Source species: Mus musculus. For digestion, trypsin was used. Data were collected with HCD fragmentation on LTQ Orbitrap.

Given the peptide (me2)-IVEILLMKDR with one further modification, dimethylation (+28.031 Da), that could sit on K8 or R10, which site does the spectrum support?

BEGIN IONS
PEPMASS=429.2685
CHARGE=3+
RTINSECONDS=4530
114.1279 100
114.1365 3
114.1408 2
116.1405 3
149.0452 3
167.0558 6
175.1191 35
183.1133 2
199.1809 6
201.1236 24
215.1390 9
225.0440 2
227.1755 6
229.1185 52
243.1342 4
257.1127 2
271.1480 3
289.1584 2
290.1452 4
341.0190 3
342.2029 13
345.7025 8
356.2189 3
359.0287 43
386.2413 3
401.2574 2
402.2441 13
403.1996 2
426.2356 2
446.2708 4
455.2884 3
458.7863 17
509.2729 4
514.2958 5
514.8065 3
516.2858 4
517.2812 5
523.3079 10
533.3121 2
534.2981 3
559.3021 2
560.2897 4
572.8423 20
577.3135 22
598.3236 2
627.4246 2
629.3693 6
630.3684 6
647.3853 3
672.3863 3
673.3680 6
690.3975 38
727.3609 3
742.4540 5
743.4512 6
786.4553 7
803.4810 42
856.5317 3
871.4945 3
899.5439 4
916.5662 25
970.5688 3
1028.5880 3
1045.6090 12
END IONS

The fragment evidence, y1 at 175.1191 and y2 at 290.1452, agrees with K8 but not with R10. The site of modification is K8; the peptide is (me2)-IVEILLMK(me2)DR.

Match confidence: 90%
Explained peaks:
- 114.1279: a1
- 175.1191: y1
- 199.1809: int. IL-CO
- 201.1236: int. VE-CO
- 215.1390: int. EI-CO
- 227.1755: int. IL
- 229.1185: int. VE
- 243.1342: int. EI
- 289.1584: y4²⁺
- 290.1452: y2
- 342.2029: int. VEI
- 345.7025: y5²⁺
- 356.2189: int. EIL
- 401.2574: int. LMK(me2)
- 402.2441: y6²⁺
- 403.1996: int. MK(me2)D
- 446.2708: y3
- 455.2884: int. VEIL
- 458.7863: y7²⁺
- 516.2858: int. LMK(me2)D
- 523.3079: y8²⁺
- 559.3021: y4-H2O
- 560.2897: y4-NH3
- 572.8423: y9²⁺
- 577.3135: y4
- 672.3863: y5-H2O
- 673.3680: y5-NH3
- 690.3975: y5
- 786.4553: y6-NH3
- 803.4810: y6
- 899.5439: y7-NH3
- 916.5662: y7
- 1028.5880: y8-NH3
- 1045.6090: y8